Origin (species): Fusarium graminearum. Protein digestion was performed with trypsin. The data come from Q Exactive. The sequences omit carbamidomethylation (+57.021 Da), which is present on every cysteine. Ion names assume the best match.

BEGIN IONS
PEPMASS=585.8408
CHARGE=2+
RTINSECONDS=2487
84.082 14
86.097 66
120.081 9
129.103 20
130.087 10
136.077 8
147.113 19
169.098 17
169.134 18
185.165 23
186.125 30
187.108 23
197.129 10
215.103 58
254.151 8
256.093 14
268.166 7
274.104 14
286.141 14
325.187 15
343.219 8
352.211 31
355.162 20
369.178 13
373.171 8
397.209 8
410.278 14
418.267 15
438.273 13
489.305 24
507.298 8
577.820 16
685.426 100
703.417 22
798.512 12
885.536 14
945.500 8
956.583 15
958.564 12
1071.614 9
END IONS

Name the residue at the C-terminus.
Residue: lysine (K).

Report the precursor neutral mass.
Neutral mass = 2 × (m/z − 1.00728) = 1169.667 Da.

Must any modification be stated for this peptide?
None to report.

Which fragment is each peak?
147.113 y1, 418.267 y4, 489.305 y5, 685.426 y7, 343.219 y7++, 798.512 y8, 885.536 y9, 956.583 y10, 1071.614 y11, 215.103 b2, 286.141 b3, 373.171 b4, 129.103 y1-H2O, 130.087 y1-NH3, 355.162 b4-H2O, 187.108 a2, 169.134 internal PV-CO, 197.129 internal PV, 256.093 internal DAS-H2O, 268.166 internal PVA, 274.104 internal DAS, 325.187 internal PVAG, 438.273 internal PVAGL, 84.082 immonium K-NH3, 86.097 immonium L/I

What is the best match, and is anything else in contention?
VDASLPVAGLTK
Chance of being right: 99%

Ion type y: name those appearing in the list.
y1, y4, y5, y7, y8, y9, y10 and y11.

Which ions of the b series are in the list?
b2, b3 and b4.